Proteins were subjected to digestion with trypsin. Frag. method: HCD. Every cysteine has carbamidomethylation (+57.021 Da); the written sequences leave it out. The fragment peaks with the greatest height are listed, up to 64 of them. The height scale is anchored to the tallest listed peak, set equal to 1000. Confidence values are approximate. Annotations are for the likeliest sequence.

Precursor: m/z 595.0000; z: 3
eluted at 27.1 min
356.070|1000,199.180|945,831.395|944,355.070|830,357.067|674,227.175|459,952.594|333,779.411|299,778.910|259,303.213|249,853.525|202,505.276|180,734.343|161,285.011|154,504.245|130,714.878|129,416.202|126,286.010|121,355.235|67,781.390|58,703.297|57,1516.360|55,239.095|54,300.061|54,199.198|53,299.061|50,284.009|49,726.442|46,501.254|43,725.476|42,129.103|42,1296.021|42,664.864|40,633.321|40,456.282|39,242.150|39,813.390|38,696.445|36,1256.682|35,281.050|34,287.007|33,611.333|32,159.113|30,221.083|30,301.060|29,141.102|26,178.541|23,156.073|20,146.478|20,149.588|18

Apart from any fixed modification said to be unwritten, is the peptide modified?
No.

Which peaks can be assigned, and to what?
129.103 y1-H2O
199.180 a2
227.175 b2
242.150 int(LQ)
303.213 y2
355.235 b3
416.202 y7^2
456.282 b4
505.276 y4
714.878 y12^2
734.343 y6
778.910 y13^2
779.411 y13^2 M+1
813.390 y7-H2O
831.395 y7
853.525 b7
952.594 b8

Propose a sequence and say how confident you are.
ILQTIRQVPNDSDRK
Certainty: high

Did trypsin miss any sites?
2; cleavage was missed after R6 and R14.

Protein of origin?
LYR motif-containing protein 2 (LYRM2, Q9NU23), residues 29 to 43.

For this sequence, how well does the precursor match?
The calculated m/z is 594.9989, so the error is +1.9 ppm.